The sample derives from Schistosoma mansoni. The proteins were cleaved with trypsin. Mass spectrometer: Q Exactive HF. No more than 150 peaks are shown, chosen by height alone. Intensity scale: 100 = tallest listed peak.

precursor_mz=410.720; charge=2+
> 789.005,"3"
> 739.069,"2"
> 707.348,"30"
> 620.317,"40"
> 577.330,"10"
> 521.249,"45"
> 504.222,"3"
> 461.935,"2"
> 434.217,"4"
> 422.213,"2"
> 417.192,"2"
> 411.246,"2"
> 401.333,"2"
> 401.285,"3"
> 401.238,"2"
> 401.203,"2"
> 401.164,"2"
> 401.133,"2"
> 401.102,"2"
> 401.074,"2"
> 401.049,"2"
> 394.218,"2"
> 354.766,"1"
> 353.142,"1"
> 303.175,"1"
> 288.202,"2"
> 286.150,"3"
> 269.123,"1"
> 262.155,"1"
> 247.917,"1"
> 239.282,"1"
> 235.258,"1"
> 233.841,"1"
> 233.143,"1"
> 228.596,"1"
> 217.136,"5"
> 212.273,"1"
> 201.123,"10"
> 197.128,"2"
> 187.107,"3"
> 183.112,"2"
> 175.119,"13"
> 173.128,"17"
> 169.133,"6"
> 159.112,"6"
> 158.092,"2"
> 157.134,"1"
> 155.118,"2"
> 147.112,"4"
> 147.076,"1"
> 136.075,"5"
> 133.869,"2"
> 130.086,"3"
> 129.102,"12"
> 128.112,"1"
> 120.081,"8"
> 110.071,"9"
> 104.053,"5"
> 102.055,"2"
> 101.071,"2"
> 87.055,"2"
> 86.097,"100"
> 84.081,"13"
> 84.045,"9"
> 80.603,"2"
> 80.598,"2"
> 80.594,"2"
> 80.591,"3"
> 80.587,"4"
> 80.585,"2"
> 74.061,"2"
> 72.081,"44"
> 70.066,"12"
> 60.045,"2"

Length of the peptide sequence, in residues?
It has 7 residues.

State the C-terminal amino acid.
That is arginine (R).

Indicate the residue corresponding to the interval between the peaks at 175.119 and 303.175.
It works out to 128.056, which fits glutamine (Q) (residue mass 128.059).

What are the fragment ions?
175.119 y1 +R | 303.175 y2 +Q | 434.217 y3 +M | 521.249 y4 +S | 620.317 y5 +V | 707.348 y6 +S | 201.123 b2 +LS | 158.092 y1-NH3 | 286.150 y2-NH3 | 417.192 y3-NH3 | 504.222 y4-NH3 | 183.112 b2-H2O | 173.128 a2 | 159.112 SV-CO internal | 187.107 SV internal | 60.045 immonium S | 72.081 immonium V | 84.045 immonium Q-NH3 | 86.097 immonium L/I | 101.071 immonium Q | 104.053 immonium M

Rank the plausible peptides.
- LSVSMQR [98%]

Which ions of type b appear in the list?
b2.

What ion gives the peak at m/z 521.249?
At m/z 521.249: y4, corresponding to the last 4 residues (SMQR), charge 1+.